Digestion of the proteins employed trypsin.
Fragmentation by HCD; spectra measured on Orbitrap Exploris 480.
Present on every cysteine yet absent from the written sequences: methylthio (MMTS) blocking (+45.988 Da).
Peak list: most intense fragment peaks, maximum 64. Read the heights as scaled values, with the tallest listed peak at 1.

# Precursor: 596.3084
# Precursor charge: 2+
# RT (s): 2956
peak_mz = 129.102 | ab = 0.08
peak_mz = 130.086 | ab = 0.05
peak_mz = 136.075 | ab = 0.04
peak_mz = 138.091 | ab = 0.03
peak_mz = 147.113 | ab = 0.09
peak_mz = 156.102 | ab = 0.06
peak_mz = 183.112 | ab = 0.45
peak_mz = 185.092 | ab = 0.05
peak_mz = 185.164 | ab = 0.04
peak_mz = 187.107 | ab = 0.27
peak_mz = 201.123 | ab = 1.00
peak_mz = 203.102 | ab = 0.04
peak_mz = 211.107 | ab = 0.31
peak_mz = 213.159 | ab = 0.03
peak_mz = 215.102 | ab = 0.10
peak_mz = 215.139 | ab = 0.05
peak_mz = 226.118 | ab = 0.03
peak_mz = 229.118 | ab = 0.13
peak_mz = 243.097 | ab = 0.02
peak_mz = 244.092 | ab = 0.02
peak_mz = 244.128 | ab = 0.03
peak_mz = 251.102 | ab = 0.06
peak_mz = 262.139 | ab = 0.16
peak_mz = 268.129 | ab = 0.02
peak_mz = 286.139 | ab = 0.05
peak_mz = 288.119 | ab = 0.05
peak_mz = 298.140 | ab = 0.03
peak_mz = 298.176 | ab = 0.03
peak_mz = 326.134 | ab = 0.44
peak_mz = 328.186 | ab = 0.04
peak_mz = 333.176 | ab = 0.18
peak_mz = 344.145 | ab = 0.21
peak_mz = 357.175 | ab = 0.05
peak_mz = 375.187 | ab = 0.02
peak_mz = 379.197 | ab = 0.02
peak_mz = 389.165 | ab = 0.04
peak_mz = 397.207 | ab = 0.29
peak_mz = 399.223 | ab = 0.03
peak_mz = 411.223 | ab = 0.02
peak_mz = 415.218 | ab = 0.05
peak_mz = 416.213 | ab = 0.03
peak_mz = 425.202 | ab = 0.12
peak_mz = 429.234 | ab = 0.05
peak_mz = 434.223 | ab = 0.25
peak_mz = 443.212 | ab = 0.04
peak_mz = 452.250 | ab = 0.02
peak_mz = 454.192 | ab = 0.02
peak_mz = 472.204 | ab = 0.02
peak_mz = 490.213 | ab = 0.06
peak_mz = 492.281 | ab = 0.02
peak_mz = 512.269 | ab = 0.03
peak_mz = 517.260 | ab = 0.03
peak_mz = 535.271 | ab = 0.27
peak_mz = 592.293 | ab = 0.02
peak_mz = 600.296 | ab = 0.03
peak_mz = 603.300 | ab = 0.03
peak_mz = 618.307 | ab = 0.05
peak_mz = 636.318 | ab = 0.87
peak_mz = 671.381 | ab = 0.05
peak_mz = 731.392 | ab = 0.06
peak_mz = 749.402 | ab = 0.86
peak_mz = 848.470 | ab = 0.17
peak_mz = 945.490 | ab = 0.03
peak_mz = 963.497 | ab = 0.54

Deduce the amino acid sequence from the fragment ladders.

With a charge of 2+, the precursor at m/z 596.3084 amounts to 1190.602 Da as a neutral molecule.

The y series is read from the C-terminus and starts from water plus a proton (19.018):
y1 147.113: +128.095 = K
y2 262.139: +115.026 = D
y3 333.176: +71.037 = A
y4 434.223: +101.047 = T
y5 535.271: +101.048 = T
y6 636.318: +101.047 = T
y7 749.402: +113.084 = L/I
y8 848.470: +99.068 = V
y9 963.497: +115.027 = D
Spacing between the final y ion and MH+: 228.11 = possibly D + L/I, or E + V, or M + P

b series | from N-terminus | start H+ (1.007):
b2 229.118: +228.111 = possibly D + L/I, or E + V, or M + P
b3 344.145: +115.027 = D
b4 443.212: +99.067 = V

What the steps support is <228.111>DVLTTTADK; they leave the rest open. I and L are not distinguished.

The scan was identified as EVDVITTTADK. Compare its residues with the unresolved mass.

228.111 = EV (calculated 228.111)
Its calculated mass is 1190.603 Da, and the precursor gives 1190.602.

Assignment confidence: 99%
Marked peaks:
* 129.10 = y1-H2O
* 130.09 = y1-NH3
* 147.11 = y1
* 185.09 = TT-H2O internal
* 185.16 = VI-CO internal
* 187.11 = VD-CO internal
* 201.12 = a2
* 203.10 = TT internal
* 211.11 = b2-H2O
* 213.16 = VI internal
* 215.10 = VD internal
* 215.14 = IT internal
* 229.12 = b2
* 244.13 = y2-H2O
* 262.14 = y2
* 288.12 = TAD internal
* 326.13 = b3-H2O
* 328.19 = DVI internal
* 333.18 = y3
* 344.15 = b3
* 375.19 = TTTA internal
* 389.17 = TTAD internal
* 415.22 = a4
* 416.21 = y4-H2O
* 425.20 = b4-H2O
* 429.23 = DVIT internal
* 434.22 = y4
* 443.21 = b4
* 517.26 = y5-H2O
* 535.27 = y5
* 618.31 = y6-H2O
* 636.32 = y6
* 731.39 = y7-H2O
* 749.40 = y7
* 848.47 = y8
* 945.49 = y9-H2O
* 963.50 = y9